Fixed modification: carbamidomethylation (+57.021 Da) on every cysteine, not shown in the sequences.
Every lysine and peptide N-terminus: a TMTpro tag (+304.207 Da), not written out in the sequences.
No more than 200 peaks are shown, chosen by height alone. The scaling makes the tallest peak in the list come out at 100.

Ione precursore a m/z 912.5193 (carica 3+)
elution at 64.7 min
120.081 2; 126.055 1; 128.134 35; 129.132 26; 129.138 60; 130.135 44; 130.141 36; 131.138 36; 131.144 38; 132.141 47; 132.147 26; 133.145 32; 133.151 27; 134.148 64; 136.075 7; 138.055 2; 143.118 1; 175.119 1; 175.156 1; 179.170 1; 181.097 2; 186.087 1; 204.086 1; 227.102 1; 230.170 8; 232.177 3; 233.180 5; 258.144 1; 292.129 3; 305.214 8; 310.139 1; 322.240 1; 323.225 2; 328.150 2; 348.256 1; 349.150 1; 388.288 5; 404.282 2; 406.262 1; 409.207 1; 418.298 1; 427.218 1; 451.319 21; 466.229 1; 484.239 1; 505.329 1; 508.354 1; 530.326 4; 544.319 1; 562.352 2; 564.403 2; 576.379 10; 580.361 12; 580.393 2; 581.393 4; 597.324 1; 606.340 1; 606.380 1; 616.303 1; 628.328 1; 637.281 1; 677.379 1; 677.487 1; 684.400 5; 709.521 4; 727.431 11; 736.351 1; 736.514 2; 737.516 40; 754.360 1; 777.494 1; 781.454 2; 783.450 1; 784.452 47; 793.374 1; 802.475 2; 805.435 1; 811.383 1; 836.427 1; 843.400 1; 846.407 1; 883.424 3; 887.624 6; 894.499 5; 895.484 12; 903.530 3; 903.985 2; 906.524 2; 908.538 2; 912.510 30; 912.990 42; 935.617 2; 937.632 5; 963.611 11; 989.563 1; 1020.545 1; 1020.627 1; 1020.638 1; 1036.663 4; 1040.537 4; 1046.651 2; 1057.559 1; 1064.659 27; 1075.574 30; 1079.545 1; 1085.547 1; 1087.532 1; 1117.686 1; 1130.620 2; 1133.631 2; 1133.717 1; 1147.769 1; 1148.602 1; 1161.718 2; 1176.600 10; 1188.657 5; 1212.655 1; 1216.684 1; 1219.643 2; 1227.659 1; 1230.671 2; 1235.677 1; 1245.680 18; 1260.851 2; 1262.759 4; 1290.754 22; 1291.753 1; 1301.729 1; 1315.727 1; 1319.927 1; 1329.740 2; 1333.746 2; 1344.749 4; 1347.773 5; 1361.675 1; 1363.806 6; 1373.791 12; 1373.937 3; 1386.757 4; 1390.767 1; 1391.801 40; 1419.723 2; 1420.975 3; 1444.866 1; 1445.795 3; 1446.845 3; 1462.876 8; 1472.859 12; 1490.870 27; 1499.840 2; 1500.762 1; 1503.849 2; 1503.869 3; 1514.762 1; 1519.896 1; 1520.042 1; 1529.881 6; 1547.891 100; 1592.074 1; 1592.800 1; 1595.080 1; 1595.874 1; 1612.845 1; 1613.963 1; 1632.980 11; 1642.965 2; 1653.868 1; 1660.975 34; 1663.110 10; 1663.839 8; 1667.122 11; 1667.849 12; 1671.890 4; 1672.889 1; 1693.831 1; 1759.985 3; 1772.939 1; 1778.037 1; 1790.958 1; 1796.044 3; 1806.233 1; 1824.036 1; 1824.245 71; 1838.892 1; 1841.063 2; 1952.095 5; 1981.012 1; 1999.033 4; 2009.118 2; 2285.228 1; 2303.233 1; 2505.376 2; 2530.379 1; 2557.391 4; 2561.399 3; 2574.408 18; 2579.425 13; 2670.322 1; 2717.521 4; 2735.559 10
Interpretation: KPETPETVGIYQGFEK
Estimated confidence: secure
Elemental formula: C107[13C]21H202N22[15N]6O36 | Calculated monoisotopic mass: 2734.5363 Da | Error: -0.1 ppm | From protein: Protein kinase C delta type (Prkcd, P09215) | Observed mass: 2734.536 Da
Identified fragments: 120.081 = immonium F, 128.134 = reporter, 129.132 = reporter, 129.138 = reporter, 130.135 = reporter, 130.141 = reporter, 131.138 = reporter, 131.144 = reporter, 132.141 = reporter, 132.147 = reporter, 133.145 = reporter, 133.151 = reporter, 134.148 = reporter, 136.075 = immonium Y, 186.087 = internal QG, 227.102 = internal PE, 258.144 = internal TVG, 292.129 = internal YQ, 305.214 = whole tag, 310.139 = internal PET-H2O, 328.150 = internal PET, 349.150 = internal YQG, 427.218 = internal PETV, 451.319 = y1, 484.239 = internal PETVG, 562.352 = y2-H2O, 580.361 = y2, 597.324 = internal PETVGI, 709.521 = a1, 727.431 = y3, 737.516 = b1, 784.452 = y4, 894.499 = y5-H2O, 895.484 = y5-NH3, 906.524 = precursor-H2O+++, 935.617 = a3, 963.611 = b3, 1036.663 = a4, 1046.651 = b4-H2O, 1057.559 = y6-H2O, 1064.659 = b4, 1075.574 = y6, 1133.717 = a5, 1161.718 = b5, 1188.657 = y7, 1227.659 = y8-H2O, 1245.680 = y8, 1262.759 = a6, 1290.754 = b6, 1291.753 = b6 isotope, 1344.749 = y9, 1363.806 = a7, 1373.791 = b7-H2O, 1391.801 = b7, 1445.795 = y10, 1462.876 = a8, 1472.859 = b8-H2O, 1490.870 = b8, 1519.896 = a9, 1529.881 = b9-H2O, 1547.891 = b9, 1632.980 = a10, 1642.965 = b10-H2O, 1653.868 = y12-H2O, 1660.975 = b10, 1671.890 = y12, 1672.889 = y12 isotope, 1772.939 = y13, 1796.044 = a11, 1824.036 = b11, 1952.095 = b12, 1981.012 = y15-H2O, 1999.033 = y15, 2009.118 = b13, 2285.228 = b15, 2735.559 = precursor
Looks chimeric with: TAEAQLAYELQGAR/2 at m/z 912.99, with 175.119 = y1, 544.319 = y5, 606.340 = b3, 677.379 = b4, 805.435 = b5, 836.427 = y7, 989.563 = b7, 1020.545 = y9, 1148.602 = y10, 1219.643 = y11, 1419.723 = y13

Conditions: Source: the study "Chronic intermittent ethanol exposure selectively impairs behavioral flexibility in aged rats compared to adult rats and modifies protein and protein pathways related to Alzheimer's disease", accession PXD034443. Sample from Rattus norvegicus. Experimental condition: material: hippocampus; time: aged (70 weeks old at start); tmt mix: ethanol gavage and water gavage rats; fraction: 17. Digest: trypsin. MS instrument: Q Exactive HF.